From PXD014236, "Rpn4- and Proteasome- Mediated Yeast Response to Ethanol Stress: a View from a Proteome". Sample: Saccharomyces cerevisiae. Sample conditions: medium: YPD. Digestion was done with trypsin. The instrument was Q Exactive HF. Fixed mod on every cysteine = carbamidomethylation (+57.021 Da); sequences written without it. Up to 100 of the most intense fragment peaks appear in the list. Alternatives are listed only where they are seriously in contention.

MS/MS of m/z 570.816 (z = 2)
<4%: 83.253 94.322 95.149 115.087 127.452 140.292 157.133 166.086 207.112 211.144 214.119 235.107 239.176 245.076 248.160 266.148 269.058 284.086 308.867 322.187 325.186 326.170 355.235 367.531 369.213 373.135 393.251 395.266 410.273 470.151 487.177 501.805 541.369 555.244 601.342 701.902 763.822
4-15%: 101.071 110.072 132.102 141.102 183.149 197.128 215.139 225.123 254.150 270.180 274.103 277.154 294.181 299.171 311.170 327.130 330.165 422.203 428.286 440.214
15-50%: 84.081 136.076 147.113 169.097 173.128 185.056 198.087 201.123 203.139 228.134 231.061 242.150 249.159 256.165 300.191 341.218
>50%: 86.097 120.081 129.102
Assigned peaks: 132.102 y1 +L, 203.139 y2 +A, 300.191 y3 +P, 428.286 y4 +K, 541.369 y5 +L, 231.061 b2 +DD, 373.135 b4 +AA, 487.177 b5 +N, 410.273 y4-H2O, 284.086 b3-H2O, 470.151 b5-NH3, 274.103 a3, 299.171 internal ANI, 341.218 internal NIL, 84.081 imm(K-NH3), 86.097 imm(L/I)
Proposed peptides:
#1 DDAANILKPAL	0.99
From protein: Heat shock protein 104 (HSP104, P31539)
Location: 295-305
Taxon: Saccharomyces cerevisiae
Observed mass: 1139.617 Da